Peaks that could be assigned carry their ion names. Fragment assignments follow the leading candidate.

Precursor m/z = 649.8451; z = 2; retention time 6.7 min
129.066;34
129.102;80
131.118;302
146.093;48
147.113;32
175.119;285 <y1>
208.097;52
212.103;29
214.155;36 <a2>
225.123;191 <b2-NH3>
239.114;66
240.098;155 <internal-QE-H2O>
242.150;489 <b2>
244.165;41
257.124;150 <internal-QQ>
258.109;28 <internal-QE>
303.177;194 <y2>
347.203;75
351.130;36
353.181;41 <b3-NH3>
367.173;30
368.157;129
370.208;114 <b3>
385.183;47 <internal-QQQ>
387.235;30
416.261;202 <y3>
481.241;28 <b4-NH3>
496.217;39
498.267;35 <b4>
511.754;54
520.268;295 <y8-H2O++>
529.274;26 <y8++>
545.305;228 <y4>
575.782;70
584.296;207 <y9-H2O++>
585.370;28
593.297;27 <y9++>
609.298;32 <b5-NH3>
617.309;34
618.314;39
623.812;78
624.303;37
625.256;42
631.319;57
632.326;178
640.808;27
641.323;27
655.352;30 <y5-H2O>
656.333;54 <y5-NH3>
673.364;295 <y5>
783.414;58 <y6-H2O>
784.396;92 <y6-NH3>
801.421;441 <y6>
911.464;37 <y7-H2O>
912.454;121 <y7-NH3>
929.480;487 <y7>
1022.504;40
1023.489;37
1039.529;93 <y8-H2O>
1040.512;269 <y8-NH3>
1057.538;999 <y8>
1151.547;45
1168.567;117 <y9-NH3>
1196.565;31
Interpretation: LQQQQQELQR
How sure: very high, 99%
Mods: none
Intensity explained: 76%
Precursor neutral mass: 1297.676 Da

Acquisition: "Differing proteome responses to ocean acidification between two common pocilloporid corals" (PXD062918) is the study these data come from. In terms of species, the sample is from Stylophora pistillata. The study asks how two pocilloporid corals, Stylophora pistillata and Pocillopora damicornis, adjust their proteomes to ocean acidification. Colonies were kept for about two months in seawater at control (~480 ppm), moderate (~940 ppm) or high (~2800 ppm) pCO2, and whole-body tissue was analysed by label-free quantitative proteomics with three or more replicates per species and treatment. The protease here was trypsin. Frag. method: HCD.